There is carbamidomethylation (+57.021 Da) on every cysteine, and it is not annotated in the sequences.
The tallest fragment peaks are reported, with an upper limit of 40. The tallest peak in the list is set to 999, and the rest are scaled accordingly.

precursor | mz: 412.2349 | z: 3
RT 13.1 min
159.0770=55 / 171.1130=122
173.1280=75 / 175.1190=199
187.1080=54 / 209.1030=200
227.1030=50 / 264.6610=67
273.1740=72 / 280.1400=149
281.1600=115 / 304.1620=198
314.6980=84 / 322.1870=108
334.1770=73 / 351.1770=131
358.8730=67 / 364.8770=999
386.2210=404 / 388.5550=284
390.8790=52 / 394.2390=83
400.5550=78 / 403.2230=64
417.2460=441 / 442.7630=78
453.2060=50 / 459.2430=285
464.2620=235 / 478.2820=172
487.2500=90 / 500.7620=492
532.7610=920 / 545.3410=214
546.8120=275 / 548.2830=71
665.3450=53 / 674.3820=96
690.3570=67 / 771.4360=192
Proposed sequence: AAHALPEKIER (99%)
PTMs: none
Monoisotopic mass: 1233.6830 Da
Mass error: -0.1 ppm
Intensity explained: 63%
Cleavages seen: 10 of 10
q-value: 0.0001
Protein: holo-[acyl-carrier-protein] synthase (TGME49_214440, S8ET05)
Protein positions: 115-125
Species: Toxoplasma gondii
Neutral mass: 1233.683 Da
Assigned peaks: y1 = 175.1190, y2 = 304.1620, y3 = 417.2460, y4 = 545.3410, y4²⁺ = 273.1740, y5 = 674.3820, y6 = 771.4360, y6²⁺ = 386.2210, y7²⁺ = 442.7630, y8²⁺ = 478.2820, y9²⁺ = 546.8120, y9³⁺ = 364.8770, y10³⁺ = 388.5550, b3 = 280.1400, b4 = 351.1770, b5 = 464.2620, b6²⁺ = 281.1600, b7 = 690.3570, y4-NH3²⁺ = 264.6610, int(AH) = 209.1030, int(PE) = 227.1030, int(HAL) = 322.1870

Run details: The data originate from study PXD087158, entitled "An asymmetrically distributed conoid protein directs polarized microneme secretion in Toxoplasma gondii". The biological source of the sample is Toxoplasma gondii ME49. The sample: extract: streptavidin enrichment of biotinylated proteins, in-gel tryptic digest. The proteins were cleaved with trypsin.